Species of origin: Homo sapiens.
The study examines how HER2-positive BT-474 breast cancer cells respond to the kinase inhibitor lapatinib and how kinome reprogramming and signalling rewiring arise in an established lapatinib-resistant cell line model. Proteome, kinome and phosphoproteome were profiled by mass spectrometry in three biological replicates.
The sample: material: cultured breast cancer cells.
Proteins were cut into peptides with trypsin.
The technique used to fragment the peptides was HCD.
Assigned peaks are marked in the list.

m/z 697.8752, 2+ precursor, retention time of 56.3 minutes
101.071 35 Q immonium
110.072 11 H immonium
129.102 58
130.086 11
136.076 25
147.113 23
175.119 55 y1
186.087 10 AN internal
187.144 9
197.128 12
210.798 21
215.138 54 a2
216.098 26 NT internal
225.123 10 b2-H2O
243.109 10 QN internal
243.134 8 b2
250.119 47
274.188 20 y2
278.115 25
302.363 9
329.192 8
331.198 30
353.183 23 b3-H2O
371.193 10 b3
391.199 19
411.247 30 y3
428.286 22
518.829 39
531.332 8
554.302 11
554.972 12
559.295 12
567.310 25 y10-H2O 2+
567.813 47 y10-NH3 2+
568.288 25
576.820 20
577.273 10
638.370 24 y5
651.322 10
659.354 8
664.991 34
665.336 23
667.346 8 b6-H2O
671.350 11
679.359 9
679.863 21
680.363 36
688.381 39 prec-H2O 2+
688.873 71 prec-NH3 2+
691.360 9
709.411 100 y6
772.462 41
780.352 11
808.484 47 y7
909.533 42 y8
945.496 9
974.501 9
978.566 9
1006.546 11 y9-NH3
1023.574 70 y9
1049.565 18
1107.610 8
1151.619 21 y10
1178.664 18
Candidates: {"ELQNTVANLHVR via the M+1 peak": "90%"}
Modifications: none | Calculated mass: 1392.7474 Da | Share of listed intensity explained: 52% | Organism: Homo sapiens | Stretches of unproven order: E1-L2, N8-L9